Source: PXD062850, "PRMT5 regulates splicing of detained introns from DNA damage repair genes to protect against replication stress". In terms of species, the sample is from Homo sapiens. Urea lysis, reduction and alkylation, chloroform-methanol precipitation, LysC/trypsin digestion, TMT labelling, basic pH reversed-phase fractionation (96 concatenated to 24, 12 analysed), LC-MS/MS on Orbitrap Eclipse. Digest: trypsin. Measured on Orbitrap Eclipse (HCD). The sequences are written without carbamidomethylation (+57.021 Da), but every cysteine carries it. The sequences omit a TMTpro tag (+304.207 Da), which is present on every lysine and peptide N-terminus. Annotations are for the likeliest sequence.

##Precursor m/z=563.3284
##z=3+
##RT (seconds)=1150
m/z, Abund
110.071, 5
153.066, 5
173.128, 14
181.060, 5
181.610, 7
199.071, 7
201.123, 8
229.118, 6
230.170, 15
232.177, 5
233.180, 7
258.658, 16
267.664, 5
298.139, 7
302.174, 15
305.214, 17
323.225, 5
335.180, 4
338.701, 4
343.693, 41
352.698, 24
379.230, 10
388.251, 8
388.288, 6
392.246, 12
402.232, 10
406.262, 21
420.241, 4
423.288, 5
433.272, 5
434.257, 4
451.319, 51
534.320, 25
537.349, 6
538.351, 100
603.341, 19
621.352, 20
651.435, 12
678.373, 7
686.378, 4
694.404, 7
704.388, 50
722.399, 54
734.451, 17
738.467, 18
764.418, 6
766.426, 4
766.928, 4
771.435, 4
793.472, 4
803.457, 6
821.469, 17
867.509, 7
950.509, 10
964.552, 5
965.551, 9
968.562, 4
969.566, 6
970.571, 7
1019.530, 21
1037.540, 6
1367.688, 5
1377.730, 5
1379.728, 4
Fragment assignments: int. TV-CO 173.128, int. TV 201.123, int. VE 229.118, tag ion 305.214, b1 406.262, y5^2 434.257, y1 451.319, b2 534.320, y2 538.351, b3-H2O 603.341, b3 621.352, y3 651.435, a4 694.404, b4-H2O 704.388, b4 722.399, y4 738.467, a5 793.472, b5-H2O 803.457, b5 821.469, y5 867.509, b6 950.509, b7-H2O 1019.530, b7 1037.540
Matches:
* TQSTVESLSK: confident, 99%
Mods: only the fixed ones
Elemental formula: C60[13C]14H128N14[15N]4O25
Theoretical neutral mass: 1686.9649 Da
Backbone bonds with an ion: 9 of 9
Precursor neutral mass: 1686.963 Da